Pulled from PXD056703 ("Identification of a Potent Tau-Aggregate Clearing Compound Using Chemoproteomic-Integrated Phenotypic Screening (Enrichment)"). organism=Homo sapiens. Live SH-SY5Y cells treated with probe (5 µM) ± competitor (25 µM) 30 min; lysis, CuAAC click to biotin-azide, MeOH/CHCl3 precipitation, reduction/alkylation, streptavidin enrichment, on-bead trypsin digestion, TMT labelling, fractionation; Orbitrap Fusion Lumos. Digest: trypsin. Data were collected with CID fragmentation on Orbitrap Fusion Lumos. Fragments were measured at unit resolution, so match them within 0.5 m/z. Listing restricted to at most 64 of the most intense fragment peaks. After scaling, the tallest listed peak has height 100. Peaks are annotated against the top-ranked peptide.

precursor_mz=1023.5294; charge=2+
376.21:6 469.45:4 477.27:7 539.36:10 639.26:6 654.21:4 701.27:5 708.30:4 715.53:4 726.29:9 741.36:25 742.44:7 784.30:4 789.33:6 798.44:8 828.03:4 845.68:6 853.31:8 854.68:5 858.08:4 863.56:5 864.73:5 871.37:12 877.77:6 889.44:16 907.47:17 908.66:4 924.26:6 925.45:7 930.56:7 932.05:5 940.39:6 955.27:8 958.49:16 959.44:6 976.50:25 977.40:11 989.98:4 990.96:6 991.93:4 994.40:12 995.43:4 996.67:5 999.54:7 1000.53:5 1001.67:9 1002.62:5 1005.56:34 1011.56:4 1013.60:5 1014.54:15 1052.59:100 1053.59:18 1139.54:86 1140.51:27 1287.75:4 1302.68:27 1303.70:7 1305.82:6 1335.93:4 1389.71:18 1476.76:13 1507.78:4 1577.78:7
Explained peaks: 376.21 [y1], 539.36 [y2], 741.36 [y4], 1052.59 [y7], 1139.54 [y8], 1302.68 [y9], 1389.71 [y10], 1476.76 [y11], 1577.78 [y12], 469.45 [b4], 907.47 [b8], 994.40 [b9], 1305.82 [b12], 1507.78 [b14], 726.29 [b7-H2O], 889.44 [b8-H2O], 976.50 [b9-H2O], 1287.75 [b12-H2O], 1014.54 [parent-H2O²⁺], 742.44 [y4 iso1], 908.66 [b8 iso1], 977.40 [b9-H2O iso1], 995.43 [b9 iso1], 1053.59 [y7 iso1], 1140.51 [y8 iso1], 1303.70 [y9 iso1]
Proposed sequence: LLELTSSYSPDVSDYK(tmt)
Estimated confidence: firm, 99%
Bonds covered: 9 of 15; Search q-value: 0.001; Protein match: Coilin (COIL, P38432); Stretches of unproven order: L1-L4, P10-V12, S13-D14